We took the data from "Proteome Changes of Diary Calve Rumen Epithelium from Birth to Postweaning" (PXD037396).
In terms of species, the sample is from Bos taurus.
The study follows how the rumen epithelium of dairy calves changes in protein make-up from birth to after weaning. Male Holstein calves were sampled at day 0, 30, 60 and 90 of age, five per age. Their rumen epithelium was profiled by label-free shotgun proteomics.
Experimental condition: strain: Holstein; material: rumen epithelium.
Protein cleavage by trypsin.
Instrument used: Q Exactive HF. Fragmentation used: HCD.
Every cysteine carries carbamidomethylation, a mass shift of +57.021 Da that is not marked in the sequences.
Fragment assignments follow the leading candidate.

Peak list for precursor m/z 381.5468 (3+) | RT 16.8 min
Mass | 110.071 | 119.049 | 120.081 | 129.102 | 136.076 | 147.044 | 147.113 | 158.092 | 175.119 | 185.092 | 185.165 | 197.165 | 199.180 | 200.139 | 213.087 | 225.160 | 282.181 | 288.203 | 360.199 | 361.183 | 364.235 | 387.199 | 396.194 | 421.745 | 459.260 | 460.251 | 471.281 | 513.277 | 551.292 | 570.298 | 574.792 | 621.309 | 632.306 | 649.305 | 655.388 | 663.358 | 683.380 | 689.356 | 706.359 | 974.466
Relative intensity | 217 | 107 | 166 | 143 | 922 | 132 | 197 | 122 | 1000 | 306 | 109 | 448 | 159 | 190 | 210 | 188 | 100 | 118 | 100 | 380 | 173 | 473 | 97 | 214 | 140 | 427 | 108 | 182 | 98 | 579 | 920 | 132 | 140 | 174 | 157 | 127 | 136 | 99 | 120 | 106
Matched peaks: 175.119 is y(1) +R; 361.183 is y(3) +GE; 460.251 is y(4) +V; 513.277 is b(4); 570.298 is b(5) +G; 683.380 is b(6) +I; 158.092 is y(1)-17; 655.388 is a(6)
Peptide call: RQLDGIVGER (firm)
Calculated monoisotopic mass: 1141.6204 Da
Precursor neutral mass: 1141.619 Da